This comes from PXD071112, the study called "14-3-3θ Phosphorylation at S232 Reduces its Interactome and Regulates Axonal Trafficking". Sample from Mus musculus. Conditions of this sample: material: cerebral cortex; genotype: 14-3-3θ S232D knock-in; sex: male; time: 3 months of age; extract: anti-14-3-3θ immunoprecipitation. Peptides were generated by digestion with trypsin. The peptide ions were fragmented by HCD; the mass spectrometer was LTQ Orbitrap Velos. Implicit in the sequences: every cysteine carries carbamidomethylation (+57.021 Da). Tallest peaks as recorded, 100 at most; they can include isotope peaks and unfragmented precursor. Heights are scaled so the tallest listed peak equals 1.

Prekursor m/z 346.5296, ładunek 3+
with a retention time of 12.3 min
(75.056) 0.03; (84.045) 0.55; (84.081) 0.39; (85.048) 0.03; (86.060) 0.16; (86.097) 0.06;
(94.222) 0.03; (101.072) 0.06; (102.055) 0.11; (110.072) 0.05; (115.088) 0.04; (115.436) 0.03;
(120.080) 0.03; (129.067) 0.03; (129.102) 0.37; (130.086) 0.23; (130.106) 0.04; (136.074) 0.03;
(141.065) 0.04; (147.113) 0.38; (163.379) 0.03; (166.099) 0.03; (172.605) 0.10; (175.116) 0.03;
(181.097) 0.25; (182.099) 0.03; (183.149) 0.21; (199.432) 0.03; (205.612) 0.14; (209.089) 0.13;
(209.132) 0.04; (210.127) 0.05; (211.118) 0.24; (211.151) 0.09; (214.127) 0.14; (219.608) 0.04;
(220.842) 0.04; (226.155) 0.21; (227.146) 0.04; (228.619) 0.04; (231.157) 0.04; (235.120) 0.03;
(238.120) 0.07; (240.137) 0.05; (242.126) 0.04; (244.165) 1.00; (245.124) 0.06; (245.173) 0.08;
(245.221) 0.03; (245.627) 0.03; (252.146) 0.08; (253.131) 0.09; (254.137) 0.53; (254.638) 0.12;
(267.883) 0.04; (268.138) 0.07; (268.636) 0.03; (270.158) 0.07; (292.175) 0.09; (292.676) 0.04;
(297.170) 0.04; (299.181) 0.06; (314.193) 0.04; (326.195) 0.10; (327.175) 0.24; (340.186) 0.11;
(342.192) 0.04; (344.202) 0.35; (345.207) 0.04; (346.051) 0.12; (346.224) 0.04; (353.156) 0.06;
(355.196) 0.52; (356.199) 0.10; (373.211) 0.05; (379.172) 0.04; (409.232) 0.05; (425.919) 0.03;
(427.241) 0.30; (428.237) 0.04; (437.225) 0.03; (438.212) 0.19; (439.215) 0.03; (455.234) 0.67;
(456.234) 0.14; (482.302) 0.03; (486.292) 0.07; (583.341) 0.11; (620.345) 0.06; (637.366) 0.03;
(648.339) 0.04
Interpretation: [Acetyl]-ARGQPLEPK
Probability: 85%
Other candidates: other 15%
Modifications: acetylation on the N-terminus; Monoisotopic mass: 1036.5665 Da; Precursor error: +0.4 ppm; Neutral mass: 1036.567 Da
Identified fragments: 147.113 y1 +K, 244.165 y2 +P, 373.211 y3 +E, 486.292 y4 +L, 583.341 y5 +P, 292.175 y5^2+, 270.158 b2 +[Acetyl]-AR, 327.175 b3 +G, 455.234 b4 +Q, 129.102 y1-18, 130.086 y1-17, 226.155 y2-18, 355.196 y3-18, 252.146 b2-18, 253.131 b2-17, 437.225 b4-18, 438.212 b4-17, 219.608 b4-17^2+, 268.138 b5-17^2+, 648.339 b6-17, 86.060 a1, 299.181 a3, 427.241 a4, 340.186 internal PLE, 84.045 E-18 immonium, 84.081 K-17 immonium, 86.097 L/I immonium, 101.072 Q immonium, 102.055 E immonium, 85.048 E-18 immonium M+1, 130.106 y1-18 M+1, 292.676 y5^2+ M+1, 356.199 y3-18 M+1, 439.215 b4-17 M+1, 456.234 b4 M+1